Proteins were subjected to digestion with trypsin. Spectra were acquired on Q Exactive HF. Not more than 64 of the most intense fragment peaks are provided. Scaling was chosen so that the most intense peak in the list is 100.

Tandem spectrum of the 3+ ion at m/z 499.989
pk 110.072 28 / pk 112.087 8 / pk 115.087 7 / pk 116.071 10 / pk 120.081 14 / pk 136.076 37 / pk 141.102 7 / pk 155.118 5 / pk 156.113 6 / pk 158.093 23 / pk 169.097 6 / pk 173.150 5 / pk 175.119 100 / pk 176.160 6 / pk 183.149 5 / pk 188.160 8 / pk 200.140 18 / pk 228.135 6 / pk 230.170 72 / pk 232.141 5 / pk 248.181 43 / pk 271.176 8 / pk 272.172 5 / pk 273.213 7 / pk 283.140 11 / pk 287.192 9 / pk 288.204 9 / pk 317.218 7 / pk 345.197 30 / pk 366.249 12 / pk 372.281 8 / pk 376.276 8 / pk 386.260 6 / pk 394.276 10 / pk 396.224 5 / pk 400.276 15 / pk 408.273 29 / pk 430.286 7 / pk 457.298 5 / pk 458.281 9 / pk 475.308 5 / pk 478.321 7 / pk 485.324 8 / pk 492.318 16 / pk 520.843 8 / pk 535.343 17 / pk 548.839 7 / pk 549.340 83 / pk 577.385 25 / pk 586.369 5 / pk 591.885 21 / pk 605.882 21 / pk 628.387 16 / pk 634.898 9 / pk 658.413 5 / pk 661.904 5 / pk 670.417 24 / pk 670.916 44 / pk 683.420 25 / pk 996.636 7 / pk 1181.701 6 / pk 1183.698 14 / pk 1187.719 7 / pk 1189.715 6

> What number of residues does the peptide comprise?
Peptide length = 9 residues.

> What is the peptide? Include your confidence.
(+229.16)-DIK(+229.16)PANLLR
P(correct): 0.99

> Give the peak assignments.
immonium R-17	112.087
y1-17	158.093
y1	175.119
whole tag	230.170
y2-17	271.176
internal-PAN	283.140
y2	288.204
b1	345.197
internal-PANL	396.224
b3^2	408.273
a2	430.286
b2	458.281
b5^2	492.318
y7^2	520.843
b6^2	549.340
y8^2	577.385
y5	586.369
b7^2	605.882
y6	683.420